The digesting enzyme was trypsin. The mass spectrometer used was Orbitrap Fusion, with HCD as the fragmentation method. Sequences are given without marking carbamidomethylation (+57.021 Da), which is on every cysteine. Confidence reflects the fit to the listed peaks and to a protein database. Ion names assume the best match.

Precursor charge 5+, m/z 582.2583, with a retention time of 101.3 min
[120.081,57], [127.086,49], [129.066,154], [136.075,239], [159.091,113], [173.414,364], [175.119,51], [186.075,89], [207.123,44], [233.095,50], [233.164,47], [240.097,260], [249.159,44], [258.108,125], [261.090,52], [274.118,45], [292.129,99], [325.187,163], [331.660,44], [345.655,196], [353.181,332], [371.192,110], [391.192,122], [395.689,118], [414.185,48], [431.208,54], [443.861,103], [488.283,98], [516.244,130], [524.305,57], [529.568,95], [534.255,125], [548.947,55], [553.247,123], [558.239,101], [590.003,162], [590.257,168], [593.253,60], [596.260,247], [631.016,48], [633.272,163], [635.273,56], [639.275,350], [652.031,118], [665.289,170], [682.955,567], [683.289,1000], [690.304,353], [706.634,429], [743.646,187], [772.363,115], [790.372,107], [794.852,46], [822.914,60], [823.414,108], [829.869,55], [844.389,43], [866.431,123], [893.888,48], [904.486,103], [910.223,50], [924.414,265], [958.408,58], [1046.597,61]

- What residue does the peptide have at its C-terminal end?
  Arginine, R.

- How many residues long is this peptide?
  It has 24 residues.

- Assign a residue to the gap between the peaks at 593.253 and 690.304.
  The observed gap, 97.051, agrees with the residue mass of proline (P), 97.053.

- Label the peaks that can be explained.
  175.119 y1, 391.192 y3, 593.253 y5, 690.304 y6, 345.655 y6++, 414.185 y7++, 924.414 y8, 665.289 y11++, 443.861 y11+++, 529.568 y13+++, 553.247 y14+++, 893.888 y15++, 596.260 y15+++, 958.408 y16++, 639.275 y16+++, 682.955 y17+++, 706.634 y18+++, 258.108 b2, 371.192 b3, 534.255 b4, 790.372 b6, 240.097 b2-H2O, 353.181 b3-H2O, 516.244 b4-H2O, 772.363 b6-H2O, 844.389 b7-NH3, 233.095 int ME-CO, 261.090 int ME, 292.129 int YQ, 136.075 imm. Y, 159.091 imm. W, 683.289 y17+++ M+1

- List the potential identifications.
  EQLYQQAMEEAAWHHMPHPSDSER
Assignment confidence: 99%

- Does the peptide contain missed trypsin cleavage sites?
  Missed sites: 0.

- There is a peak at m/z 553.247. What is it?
  The annotation at m/z 553.247 is y14+++, which stands for the last 14 residues (AAWHHMPHPSDSER), charge 3+.

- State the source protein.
  CCR4-NOT transcription complex subunit 3 (CNOT3, O75175), residues 610 to 633.

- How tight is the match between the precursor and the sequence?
  Using the theoretical m/z of 582.2573, one obtains an error of +1.7 ppm.